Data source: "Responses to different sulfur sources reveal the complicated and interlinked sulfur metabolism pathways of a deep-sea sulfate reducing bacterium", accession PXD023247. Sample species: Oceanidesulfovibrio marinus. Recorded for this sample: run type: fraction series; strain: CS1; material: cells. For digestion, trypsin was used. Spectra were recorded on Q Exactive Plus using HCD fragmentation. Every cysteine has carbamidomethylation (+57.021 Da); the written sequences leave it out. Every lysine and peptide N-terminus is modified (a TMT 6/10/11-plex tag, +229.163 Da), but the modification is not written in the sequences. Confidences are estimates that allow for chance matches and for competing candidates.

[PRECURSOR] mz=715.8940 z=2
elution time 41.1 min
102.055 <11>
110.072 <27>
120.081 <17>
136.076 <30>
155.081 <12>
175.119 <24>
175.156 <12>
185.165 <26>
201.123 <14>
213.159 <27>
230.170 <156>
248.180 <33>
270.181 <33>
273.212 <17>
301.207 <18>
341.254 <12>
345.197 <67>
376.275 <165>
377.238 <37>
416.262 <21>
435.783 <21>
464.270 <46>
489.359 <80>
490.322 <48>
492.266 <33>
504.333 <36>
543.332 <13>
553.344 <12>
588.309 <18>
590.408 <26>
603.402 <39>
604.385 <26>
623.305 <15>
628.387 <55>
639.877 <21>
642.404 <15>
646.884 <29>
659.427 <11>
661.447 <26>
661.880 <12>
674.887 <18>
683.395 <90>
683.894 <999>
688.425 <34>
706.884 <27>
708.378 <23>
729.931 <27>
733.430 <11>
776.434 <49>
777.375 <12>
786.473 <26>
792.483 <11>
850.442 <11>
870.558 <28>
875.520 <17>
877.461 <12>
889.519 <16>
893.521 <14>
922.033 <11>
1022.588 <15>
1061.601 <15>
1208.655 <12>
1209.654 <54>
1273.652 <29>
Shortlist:
- DFMM[Oxidation]ATLK: uncertain
- DFM[Oxidation]MATLK: uncertain
Too few site-determining ions to place the modification firmly.
Protein: ABC transporter substrate-binding protein (DQK91_15525, A0A6P1ZGX9)
Protein positions: 178-185
Protein's organism: Oceanidesulfovibrio marinus
Measured neutral mass: 1429.773 Da
Labelled peaks, assuming the first: 120.081: Imm-F, 230.170: tag ion, 345.197: b1, 376.275: y1, 464.270: a2, 489.359: y2, 492.266: b2, 590.408: y3, 623.305: b3, 661.447: y4, 683.894: p-CH4SO++, 706.884: p-H2O++, 777.375: b5-CH4SO, 875.520: y6-CH4SO, 1022.588: y7-CH4SO